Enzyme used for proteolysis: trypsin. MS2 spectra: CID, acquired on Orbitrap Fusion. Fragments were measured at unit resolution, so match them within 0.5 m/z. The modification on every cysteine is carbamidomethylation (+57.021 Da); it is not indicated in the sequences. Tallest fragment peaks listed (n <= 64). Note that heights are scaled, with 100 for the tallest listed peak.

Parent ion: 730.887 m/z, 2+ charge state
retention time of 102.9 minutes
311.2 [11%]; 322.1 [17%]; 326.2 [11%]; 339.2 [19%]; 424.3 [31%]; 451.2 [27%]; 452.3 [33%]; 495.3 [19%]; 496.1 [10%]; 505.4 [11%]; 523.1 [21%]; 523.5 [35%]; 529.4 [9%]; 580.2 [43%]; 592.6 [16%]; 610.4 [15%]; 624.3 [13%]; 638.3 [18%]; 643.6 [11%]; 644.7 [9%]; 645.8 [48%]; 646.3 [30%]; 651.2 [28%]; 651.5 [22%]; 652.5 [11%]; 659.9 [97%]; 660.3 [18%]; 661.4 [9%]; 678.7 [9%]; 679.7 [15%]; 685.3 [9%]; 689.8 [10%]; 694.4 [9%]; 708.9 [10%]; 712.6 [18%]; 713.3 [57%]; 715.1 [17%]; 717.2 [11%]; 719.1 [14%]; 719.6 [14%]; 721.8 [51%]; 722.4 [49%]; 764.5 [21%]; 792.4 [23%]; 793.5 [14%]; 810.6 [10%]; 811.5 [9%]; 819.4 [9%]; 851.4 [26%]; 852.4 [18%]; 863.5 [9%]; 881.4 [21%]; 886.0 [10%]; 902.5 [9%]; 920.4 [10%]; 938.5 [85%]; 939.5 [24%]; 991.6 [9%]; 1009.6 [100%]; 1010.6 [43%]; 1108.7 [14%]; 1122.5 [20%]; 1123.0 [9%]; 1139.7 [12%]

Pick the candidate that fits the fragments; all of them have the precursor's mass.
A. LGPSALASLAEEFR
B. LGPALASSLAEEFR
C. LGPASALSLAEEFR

LGPALASSLAEEFR, candidate B. Matching the b and y ions to the spectrum gives 12 for A, 18 for B and 14 for C.

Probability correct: 99%
Fragment annotation:
322.1: y2
451.2: y3
580.2: y4
651.2: y5
764.5: y6
851.4: y7
938.5: y8
1009.6: y9
1122.5: y10
645.8: y12^2
339.2: b4
452.3: b5
523.5: b6
610.4: b7
810.6: b9
881.4: b10
1139.7: b12
920.4: y8-H2O
792.4: b9-H2O
863.5: b10-H2O
311.2: a4
424.3: a5
495.3: a6
505.4: b6-H2O or y9^2
721.8: precursor-H2O^2
793.5: b9-H2O iso1
852.4: y7 iso1
939.5: y8 iso1